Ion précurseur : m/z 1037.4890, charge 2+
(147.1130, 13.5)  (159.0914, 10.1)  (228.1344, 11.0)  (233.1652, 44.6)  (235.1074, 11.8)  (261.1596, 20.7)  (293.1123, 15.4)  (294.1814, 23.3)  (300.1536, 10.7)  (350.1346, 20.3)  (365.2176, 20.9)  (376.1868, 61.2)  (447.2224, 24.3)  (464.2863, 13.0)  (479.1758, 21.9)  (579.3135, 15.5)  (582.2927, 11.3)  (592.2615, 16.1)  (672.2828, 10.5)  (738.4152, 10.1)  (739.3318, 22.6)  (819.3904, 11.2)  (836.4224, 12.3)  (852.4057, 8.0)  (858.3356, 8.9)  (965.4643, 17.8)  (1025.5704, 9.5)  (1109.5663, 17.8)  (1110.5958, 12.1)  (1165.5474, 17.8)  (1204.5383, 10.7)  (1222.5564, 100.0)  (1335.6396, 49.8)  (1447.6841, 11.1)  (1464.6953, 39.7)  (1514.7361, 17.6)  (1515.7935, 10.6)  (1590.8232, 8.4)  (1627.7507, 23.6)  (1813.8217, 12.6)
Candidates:
1) FIDAYELGEAEQEDVAFK: 0.99
Modified residues: none
Precursor error: +2.7 ppm
Matched intensity: 80%
Order not shown by the fragments: F1-I2, E9-A10, Q12-E13
Fragment assignments:
y11	1222.56
b3	376.19
y12	1335.64
a2	233.17
y13	1464.70
b4	447.22
y14	1627.75
y2	294.18
b6	739.33
int. DAYE	479.18
y3	365.22
b2	261.16
int. DAY	350.13
y10	1165.55
y8	965.46
y5	579.31
int. YE	293.11
y1	147.11
y4	464.29
y16	1813.82
y7	836.42
int. AY	235.11
y7-NH3	819.39
y11-H2O	1204.54
int. IDA	300.15
b7	852.41

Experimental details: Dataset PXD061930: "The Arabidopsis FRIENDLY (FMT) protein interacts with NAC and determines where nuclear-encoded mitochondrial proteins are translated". Organism(s): Arabidopsis thaliana. Sample details: material: seedlings; time: 8 days growth, 6 h biotin labelling; medium: liquid medium; extract: streptavidin-purified biotinylated proteins, on-bead trypsin digest. For digestion, trypsin was used. The instrument used was Q Exactive Plus.